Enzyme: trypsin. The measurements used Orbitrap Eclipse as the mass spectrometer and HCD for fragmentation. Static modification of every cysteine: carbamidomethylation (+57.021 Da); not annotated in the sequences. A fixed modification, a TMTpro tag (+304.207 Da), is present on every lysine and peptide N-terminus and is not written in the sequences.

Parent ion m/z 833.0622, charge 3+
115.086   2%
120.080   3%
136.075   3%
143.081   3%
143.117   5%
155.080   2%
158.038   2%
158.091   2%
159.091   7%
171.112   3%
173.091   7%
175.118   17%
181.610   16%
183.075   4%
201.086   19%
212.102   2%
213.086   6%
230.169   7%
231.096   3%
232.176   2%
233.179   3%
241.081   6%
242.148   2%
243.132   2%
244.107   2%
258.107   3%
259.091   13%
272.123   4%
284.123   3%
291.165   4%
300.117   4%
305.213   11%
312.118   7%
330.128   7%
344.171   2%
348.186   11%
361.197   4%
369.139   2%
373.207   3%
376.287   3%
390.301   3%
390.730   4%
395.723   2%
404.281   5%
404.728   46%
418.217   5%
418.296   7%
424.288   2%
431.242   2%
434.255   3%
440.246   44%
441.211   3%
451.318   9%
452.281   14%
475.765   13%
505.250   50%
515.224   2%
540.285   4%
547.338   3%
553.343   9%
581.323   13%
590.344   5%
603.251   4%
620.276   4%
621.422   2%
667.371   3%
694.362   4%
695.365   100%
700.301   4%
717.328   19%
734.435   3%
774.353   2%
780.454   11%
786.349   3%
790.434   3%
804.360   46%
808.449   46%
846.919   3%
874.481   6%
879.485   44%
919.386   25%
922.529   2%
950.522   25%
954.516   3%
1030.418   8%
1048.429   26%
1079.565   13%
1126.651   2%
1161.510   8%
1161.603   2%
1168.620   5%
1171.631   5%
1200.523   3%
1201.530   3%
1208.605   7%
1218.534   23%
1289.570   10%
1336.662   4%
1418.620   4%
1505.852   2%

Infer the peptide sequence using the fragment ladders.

The uncharged mass of the precursor at m/z 833.0622 (3+) is 2496.165 Da.

Series: y; read from: C-terminus; start: water plus a proton (19.018):
y1 175.118: +156.100 = R
y2 361.197: +186.079 = W
y3 418.217: +57.020 = G
y4 505.250: +87.033 = S
y5 620.276: +115.026 = D
y6 717.328: +97.052 = P
y7 804.360: +87.032 = S
y8 919.386: +115.026 = D
y9 1048.429: +129.043 = E
y10 1161.510: +113.081 = L/I
y11 1218.534: +57.024 = G
y12 1289.570: +71.036 = A
y13 1418.620: +129.050 = E
What remains between the final y ion and the whole peptide (MH+)? 1078.55 = an open gap

b ions: N-terminus first, starting mass one proton (1.007):
b1 452.281: +451.274 = F with the terminal +304.21
b2 581.323: +129.042 = E
b3 695.365: +114.042 = N
b4 808.449: +113.084 = L/I
b5 879.485: +71.036 = A
b6 950.522: +71.037 = A
b7 1079.565: +129.043 = E
b8 1208.605: +129.040 = E
b? 1336.662: +128.057 = perhaps Q, or A + G (order unknown)

The matched peptide reads FENLAAEEAGLEDSPDSGWR and has a calculated mass of 2496.173 Da. These steps cannot tell L from I.

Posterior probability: 0.99
Peak annotations: 115.086: internal AA-CO; 120.080: imm. F; 143.081: internal AA; 143.117: internal GL-CO; 158.091: y1-NH3; 159.091: imm. W; 171.112: internal GL; 173.091: internal AE-CO; 175.118: y1; 183.075: internal AE-H2O; 201.086: internal AE; 213.086: internal PD; 231.096: internal EE-CO; 241.081: internal EE-H2O; 242.148: internal AGL; 243.132: internal LE; 244.107: internal GW; 258.107: internal EAG; 259.091: internal EE; 272.123: internal AAE; 300.117: internal DSP; 305.213: cleaved tag; 312.118: internal AEE-H2O; 330.128: internal AEE; 344.171: y2-NH3; 361.197: y2; 418.217: y3; 424.288: a1; 452.281: b1; 505.250: y4; 581.323: b2; 603.251: y5-NH3; 620.276: y5; 667.371: a3; 695.365: b3; 700.301: y6-NH3; 717.328: y6; 780.454: a4; 786.349: y7-H2O; 790.434: b4-H2O; 804.360: y7; 808.449: b4; 879.485: b5; 919.386: y8; 922.529: a6; 950.522: b6; 1030.418: y9-H2O; 1048.429: y9; 1079.565: b7; 1161.510: y10; 1200.523: y11-H2O; 1201.530: y11-H2O iso1; 1208.605: b8; 1218.534: y11; 1289.570: y12; 1336.662: b10; 1418.620: y13